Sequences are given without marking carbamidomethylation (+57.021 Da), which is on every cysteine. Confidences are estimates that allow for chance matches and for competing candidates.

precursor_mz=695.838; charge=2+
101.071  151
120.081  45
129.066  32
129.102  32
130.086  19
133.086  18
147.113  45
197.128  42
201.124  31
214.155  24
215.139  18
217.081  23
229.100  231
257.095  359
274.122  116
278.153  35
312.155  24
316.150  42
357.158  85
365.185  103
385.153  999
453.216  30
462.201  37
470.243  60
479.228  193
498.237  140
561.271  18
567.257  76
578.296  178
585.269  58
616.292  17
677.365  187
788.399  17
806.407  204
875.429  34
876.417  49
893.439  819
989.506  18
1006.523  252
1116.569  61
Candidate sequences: {"CLQ[Ammonia-loss]ISEVVNSMK": "weak"}
Precursor neutral mass: 1389.661 Da
Fragment matches: y1-H2O at 129.102; y1-NH3 at 130.086; y1 at 147.113; internal IS at 201.124; internal SE at 217.081; b2 at 274.122; y2 at 278.153; internal Q[Ammonia-loss]IS at 312.155; internal SEV at 316.150; a3 at 357.158; y3 at 365.185; b3 at 385.153; y4-NH3 at 462.201; a4 at 470.243; y4 at 479.228; b4 at 498.237; y5-NH3 at 561.271; b5-H2O at 567.257; y5 at 578.296; b5 at 585.269; y6 at 677.365; y7-H2O at 788.399; y7 at 806.407; y8-H2O at 875.429; y8-NH3 at 876.417; y8 at 893.439; y9 at 1006.523

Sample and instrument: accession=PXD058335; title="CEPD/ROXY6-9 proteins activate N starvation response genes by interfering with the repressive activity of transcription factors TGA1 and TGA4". The analysed material came from Arabidopsis thaliana. Sample details: strain: Col-0; material: root; treatment: biotin 150 µM, 1 h; extract: streptavidin pull-down of biotinylated proteins. Protease for the digest: trypsin. The spectra were recorded on Q Exactive HF. Where isotope peaks gave a fragment's charge, it was converted to its singly charged m/z.